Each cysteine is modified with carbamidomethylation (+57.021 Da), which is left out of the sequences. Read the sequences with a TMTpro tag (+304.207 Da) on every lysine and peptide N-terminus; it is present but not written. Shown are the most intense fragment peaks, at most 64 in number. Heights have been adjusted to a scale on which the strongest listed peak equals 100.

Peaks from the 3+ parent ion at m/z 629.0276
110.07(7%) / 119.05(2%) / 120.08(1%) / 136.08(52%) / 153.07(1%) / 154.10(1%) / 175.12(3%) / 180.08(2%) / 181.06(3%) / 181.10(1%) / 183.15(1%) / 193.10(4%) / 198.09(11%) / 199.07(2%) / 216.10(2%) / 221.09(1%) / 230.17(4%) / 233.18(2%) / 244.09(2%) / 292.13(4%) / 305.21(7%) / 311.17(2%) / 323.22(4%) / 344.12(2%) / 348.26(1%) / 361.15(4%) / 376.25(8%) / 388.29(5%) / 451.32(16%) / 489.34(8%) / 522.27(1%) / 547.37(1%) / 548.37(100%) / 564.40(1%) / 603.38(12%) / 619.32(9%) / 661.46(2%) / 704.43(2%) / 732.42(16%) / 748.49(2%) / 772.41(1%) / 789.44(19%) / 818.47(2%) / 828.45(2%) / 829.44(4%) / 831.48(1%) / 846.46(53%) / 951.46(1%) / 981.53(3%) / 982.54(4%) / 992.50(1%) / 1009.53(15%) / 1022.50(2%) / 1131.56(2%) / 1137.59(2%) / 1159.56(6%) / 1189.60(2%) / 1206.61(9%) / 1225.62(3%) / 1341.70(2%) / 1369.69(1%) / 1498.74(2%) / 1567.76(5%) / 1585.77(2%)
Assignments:
451.32: y1 +K
548.37: y2 +P
661.46: y3 +I
748.49: y4 +S
376.25: b1 +A
489.34: b2 +L
603.38: b3 +N
732.42: b4 +E
789.44: b5 +G
846.46: b6 +G
1009.53: b7 +Y
1137.59: b8 +Q
772.41: b5-NH3
828.45: b6-H2O
829.44: b6-NH3
992.50: b7-NH3
1206.61: b9-H2O
348.26: a1
704.43: a4
818.47: a6
981.53: a7
193.10: internal GY-CO
198.09: internal QS-H2O
216.10: internal QS
221.09: internal GY
244.09: internal NE
292.13: internal YQ
136.08: imm. Y
305.21: tag ion
Peptide candidates:
  ALNEGGYQSIPK | 0.99
Molecular formula: C72[13C]14H139N17[15N]4O25 | Calculated monoisotopic mass: 1884.0602 Da | Mass error: +0.4 ppm | Share of listed intensity explained: 79% | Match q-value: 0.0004 | Protein's organism: Python bivittatus | Measured neutral mass: 1884.061 Da

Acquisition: The sample was sourced from Python bivittatus. Conditions of this sample: material: heart ventricle tissue; mixed: pooled feeding timepoints (TMT multiplex). enzyme=trypsin. Instrument = Q Exactive HF-X. These are deconvoluted peaks, so an ion of higher charge, the precursor included, can appear at its 1+ m/z.